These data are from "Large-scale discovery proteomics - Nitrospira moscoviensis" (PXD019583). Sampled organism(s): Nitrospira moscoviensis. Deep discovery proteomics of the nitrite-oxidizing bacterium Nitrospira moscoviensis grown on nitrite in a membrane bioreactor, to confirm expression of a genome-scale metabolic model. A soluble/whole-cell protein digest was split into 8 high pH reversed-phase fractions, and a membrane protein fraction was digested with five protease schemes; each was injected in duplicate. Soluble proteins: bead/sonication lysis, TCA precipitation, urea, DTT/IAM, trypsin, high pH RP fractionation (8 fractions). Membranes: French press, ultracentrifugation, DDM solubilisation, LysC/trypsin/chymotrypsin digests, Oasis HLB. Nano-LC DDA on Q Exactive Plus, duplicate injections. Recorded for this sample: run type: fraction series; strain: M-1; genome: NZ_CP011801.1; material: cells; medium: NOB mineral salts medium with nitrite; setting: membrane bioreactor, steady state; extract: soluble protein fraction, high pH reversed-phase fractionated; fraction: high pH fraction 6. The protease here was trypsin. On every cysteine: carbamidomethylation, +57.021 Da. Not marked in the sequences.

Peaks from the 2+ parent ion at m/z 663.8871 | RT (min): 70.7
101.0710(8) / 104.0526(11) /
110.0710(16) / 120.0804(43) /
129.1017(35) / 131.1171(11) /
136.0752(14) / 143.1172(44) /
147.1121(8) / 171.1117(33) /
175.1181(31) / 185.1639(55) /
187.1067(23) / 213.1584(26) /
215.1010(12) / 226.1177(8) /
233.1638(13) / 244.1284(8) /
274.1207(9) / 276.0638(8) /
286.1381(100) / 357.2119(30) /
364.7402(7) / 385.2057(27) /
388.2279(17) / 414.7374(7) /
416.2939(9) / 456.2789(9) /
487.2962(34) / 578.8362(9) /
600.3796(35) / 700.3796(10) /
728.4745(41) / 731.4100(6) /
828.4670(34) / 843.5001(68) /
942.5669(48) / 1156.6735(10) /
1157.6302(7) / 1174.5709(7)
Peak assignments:
175.1181	y1 +R
388.2279	y4 +AAA
487.2962	y5 +V
600.3796	y6 +I
728.4745	y7 +K
364.7402	y7++
843.5001	y8 +D
942.5669	y9 +V
578.8362	y11++ +DV
171.1117	b2 +GL
286.1381	b3 +D
385.2057	b4 +V
143.1172	a2
357.2119	a4
185.1639	internal IV-CO
187.1067	internal DV-CO
213.1584	internal IV
215.1010	internal DV
244.1284	internal DK
456.2789	internal VDKI
Peptide call: GLDVVDKIVAAAR 0.99
Mods: none; Calculated monoisotopic mass: 1325.7667 Da; Error: -5.3 ppm; Matched intensity: 71%; Cleavages seen: 9 of 12; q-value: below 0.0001; Source protein: Peptidyl-prolyl cis-trans isomerase (ppiC, A0A0K2GG93); Protein positions: 158-170; Organism: Nitrospira moscoviensis; Order taken from the database: G1-L2